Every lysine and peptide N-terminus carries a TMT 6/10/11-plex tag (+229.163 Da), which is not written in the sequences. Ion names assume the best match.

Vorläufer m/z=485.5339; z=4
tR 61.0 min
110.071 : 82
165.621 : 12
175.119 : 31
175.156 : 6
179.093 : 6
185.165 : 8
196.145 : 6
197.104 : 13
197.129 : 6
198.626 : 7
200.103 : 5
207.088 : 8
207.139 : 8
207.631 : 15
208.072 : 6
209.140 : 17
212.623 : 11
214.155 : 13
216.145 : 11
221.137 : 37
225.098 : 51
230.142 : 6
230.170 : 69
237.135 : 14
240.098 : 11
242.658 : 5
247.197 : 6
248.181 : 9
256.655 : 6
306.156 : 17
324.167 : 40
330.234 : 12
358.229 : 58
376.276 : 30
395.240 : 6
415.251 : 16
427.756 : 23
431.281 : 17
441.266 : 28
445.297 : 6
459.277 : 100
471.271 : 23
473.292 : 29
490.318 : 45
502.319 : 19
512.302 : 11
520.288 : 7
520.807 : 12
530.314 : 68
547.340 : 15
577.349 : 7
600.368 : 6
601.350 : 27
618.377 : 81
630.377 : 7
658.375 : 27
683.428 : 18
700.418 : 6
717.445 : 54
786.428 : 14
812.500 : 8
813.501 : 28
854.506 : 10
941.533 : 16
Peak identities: 110.071 imm. H | 197.104 SH-CO internal | 200.103 AQ internal | 207.088 SH-H2O internal | 209.140 HV-CO internal | 225.098 SH internal | 230.170 whole tag | 237.135 HV internal | 306.156 VSH-H2O internal | 324.167 VSH internal | 330.234 a1 | 358.229 b1 | 376.276 y1 | 427.756 y5++ | 431.281 a2 | 441.266 b2-H2O | 459.277 b2 | 471.271 y6++ | 473.292 y2-NH3 | 490.318 y2 | 502.319 a3 | 512.302 b3-H2O | 520.807 y7++ | 530.314 b3 | 577.349 y8++ | 600.368 y3-H2O | 601.350 y3-NH3 | 618.377 y3 | 630.377 a4 | 658.375 b4 | 700.418 y4-NH3 | 717.445 y4 | 786.428 b5 | 854.506 y5 | 941.533 y6
First choice: QTAQQIVSHVQNK (99%)
Modified residues: only the fixed ones
Chemical formula: C78[13C]8H145N23[15N]2O25
Theoretical neutral mass: 1938.1053 Da
Error: +0.6 ppm
Explained intensity: 76%
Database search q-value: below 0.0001
Organism: Homo sapiens
Measured neutral mass: 1938.106 Da
Stretches of unproven order: none

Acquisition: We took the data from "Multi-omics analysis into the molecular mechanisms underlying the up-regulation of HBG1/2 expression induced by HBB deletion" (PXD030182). The sample was obtained from Homo sapiens. Sample conditions: strain: HUDEP2; material: cells; mixed conditions: wild type and HBB knockout. Digestion: trypsin. Acquisition: HCD on LTQ Orbitrap.